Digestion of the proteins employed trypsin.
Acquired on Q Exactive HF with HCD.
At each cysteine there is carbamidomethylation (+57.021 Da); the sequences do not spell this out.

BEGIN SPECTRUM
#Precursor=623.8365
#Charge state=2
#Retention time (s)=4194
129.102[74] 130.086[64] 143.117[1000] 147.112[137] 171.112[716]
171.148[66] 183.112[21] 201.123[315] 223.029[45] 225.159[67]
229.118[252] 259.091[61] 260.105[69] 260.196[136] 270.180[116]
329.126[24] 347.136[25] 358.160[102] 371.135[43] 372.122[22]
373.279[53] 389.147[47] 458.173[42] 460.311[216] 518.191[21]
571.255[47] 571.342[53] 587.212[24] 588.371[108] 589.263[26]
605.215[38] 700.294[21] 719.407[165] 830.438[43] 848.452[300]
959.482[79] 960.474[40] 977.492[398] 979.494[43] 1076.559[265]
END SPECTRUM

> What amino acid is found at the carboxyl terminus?
Lysine, symbol K.

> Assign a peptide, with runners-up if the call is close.
AVVEEMQSLLK
Match confidence: 0.99

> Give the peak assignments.
147.112 [y1] | 260.196 [y2] | 373.279 [y3] | 460.311 [y4] | 588.371 [y5] | 719.407 [y6] | 848.452 [y7] | 977.492 [y8] | 1076.559 [y9] | 171.112 [b2] | 270.180 [b3] | 129.102 [y1-H2O] | 130.086 [y1-NH3] | 571.342 [y5-NH3] | 830.438 [y7-H2O] | 959.482 [y8-H2O] | 960.474 [y8-NH3] | 143.117 [a2] | 183.112 [int(SL-H2O)] | 201.123 [int(SL)] | 229.118 [int(VE)] | 259.091 [int(EE)] | 260.105 [int(MQ)] | 329.126 [int(MQS-H2O)] | 347.136 [int(MQS)] | 358.160 [int(VEE)] | 371.135 [int(EMQ-H2O)] | 389.147 [int(EMQ)] | 518.191 [int(EEMQ)]

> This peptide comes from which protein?
Transducin beta-like protein 2 (Tbl2, Q9R099), residues 402 to 412.